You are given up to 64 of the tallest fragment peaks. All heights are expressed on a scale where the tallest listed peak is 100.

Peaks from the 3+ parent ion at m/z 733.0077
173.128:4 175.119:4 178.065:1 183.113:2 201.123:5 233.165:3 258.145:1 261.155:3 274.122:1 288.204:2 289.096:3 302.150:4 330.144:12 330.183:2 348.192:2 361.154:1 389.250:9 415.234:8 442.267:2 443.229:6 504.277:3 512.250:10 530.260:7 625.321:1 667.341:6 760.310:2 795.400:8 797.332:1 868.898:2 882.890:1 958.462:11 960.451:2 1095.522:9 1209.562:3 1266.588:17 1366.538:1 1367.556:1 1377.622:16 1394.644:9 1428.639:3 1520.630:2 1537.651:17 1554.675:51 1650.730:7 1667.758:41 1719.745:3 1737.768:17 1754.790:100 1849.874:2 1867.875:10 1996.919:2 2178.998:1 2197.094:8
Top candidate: (pyro)-QAFLSLC(cam)QGNHYQYDTLR
Confidence in the match: secure, 99%
Competing matches: none
Modifications: cyclisation to pyroglutamate on the N-terminus and carbamidomethylation on C7
Molecular formula: C97H141N27O30S
Calculated mass: 2196.0058 Da
Precursor error: -2.1 ppm
Matched intensity: 92%
Cleavages seen: 15 of 17
Measured neutral mass: 2196.001 Da
Annotated peaks:
  173.128 internal LS-CO
  175.119 y(1)
  183.113 internal LS-H2O
  201.123 internal LS
  274.122 internal LC(cam)
  288.204 y(2)
  289.096 internal C(cam)Q
  302.150 a(3)
  330.144 b(3)
  330.183 internal FLS-H2O
  348.192 internal FLS
  361.154 internal SLC(cam)
  389.250 y(3)
  415.234 a(4)
  443.229 b(4)
  504.277 y(4)
  512.250 b(5)-H2O
  530.260 b(5)
  667.341 y(5)
  795.400 y(6)
  868.898 y(14)-H2O++
  958.462 y(7)
  1095.522 y(8)
  1209.562 y(9)
  1266.588 y(10)
  1377.622 y(11)-NH3
  1394.644 y(11)
  1537.651 y(12)-NH3
  1554.675 y(12)
  1650.730 y(13)-NH3
  1667.758 y(13)
  1737.768 y(14)-NH3
  1754.790 y(14)
  1849.874 y(15)-H2O
  1867.875 y(15)
  1996.919 y(16)-H2O

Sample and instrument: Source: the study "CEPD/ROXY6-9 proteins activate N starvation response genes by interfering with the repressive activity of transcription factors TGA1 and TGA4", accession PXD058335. Sampled organism(s): Arabidopsis thaliana. Conditions of this sample: strain: Col-0; material: root; treatment: biotin 150 µM, 1 h; extract: streptavidin pull-down of biotinylated proteins. Proteins were subjected to digestion with trypsin. Instrument: Q Exactive HF. Fragment peaks have been charge-reduced to 1+ wherever their charge could be determined.